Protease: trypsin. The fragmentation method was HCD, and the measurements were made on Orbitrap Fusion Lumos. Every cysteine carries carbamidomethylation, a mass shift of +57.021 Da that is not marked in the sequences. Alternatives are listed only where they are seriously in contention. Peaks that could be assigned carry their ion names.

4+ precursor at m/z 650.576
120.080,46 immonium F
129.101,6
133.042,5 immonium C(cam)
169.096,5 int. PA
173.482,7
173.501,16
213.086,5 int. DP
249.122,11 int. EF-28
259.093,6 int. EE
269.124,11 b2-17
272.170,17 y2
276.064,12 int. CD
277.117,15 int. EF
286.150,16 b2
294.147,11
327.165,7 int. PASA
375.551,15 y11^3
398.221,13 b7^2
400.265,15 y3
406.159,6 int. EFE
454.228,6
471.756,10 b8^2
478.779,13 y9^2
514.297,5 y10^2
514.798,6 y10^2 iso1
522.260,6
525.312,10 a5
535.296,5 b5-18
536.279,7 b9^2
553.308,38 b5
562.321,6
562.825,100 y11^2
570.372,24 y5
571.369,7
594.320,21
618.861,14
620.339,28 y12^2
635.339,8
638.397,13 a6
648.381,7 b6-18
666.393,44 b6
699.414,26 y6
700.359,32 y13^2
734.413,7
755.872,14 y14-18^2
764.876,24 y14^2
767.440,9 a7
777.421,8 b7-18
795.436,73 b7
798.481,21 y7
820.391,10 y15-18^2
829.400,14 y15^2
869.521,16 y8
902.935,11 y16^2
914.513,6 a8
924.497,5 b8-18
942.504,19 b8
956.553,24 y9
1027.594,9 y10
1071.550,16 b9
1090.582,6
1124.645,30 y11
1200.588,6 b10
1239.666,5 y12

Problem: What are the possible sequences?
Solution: ERPGLIEFEECDPASAVEGIKPR
How sure: almost certain, 99%

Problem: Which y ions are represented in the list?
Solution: y2, y3, y5, y6, y7, y8, y9, y10, y11, y12, y13, y14, y15 and y16.

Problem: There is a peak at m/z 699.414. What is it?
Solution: m/z 699.414 is due to y6, that is, the last 6 residues (EGIKPR), charge 1+.